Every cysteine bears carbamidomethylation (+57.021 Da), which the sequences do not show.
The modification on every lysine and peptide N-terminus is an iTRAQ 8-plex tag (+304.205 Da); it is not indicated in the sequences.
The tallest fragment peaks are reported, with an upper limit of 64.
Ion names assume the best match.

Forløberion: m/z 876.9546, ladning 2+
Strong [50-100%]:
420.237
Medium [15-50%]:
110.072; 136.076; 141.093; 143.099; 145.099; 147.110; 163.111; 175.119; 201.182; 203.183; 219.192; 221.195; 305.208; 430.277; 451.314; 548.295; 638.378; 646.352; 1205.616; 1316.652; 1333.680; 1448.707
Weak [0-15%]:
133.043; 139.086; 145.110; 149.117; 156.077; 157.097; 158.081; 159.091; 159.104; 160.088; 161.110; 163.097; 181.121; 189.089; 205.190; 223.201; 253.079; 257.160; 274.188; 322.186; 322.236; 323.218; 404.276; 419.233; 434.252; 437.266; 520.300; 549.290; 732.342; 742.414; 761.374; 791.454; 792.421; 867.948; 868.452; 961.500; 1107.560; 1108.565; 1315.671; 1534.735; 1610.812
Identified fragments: y1 +R 175.119, y2 +V 274.188, y4 +GV 430.277, y6 +SE 646.352, y7 +D 761.374, y9 +SI 961.500, y10 +F 1108.565, y11 +P 1205.616, y12 +Q 1333.680, b1 +D 420.237, b2 +Q 548.295, b4 +PF 792.421, b7 +SID 1107.560, y2-NH3 257.160, y12-H2O 1315.671, y12-NH3 1316.652, a2 520.300, precursor-H2O++ 867.948, precursor-NH3++ 868.452, int. GV 157.097
Putative peptide: DQPFSIDSEGVVR
Est. probability: 99%
Modifications: only the fixed ones
Calculated monoisotopic mass: 1751.8997 Da
Error: -2.9 ppm
Share of listed intensity explained: 42%
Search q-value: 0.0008
Protein match: Calsyntenin-1 (C7M84_003008, A0A3R7MBJ8)
Location: 147-159
Species: Penaeus vannamei
Neutral mass: 1751.895 Da
Order not shown by the fragments: S5-I6, S8-E9, G10-V11

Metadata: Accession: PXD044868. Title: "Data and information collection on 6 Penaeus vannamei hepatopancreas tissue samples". Organism: Penaeus vannamei. Sample details: material: hepatopancreas; treatment: white spot syndrome virus infection; time: 12 h post infection. Digestion of the proteins employed trypsin. Instrument: Q Exactive HF.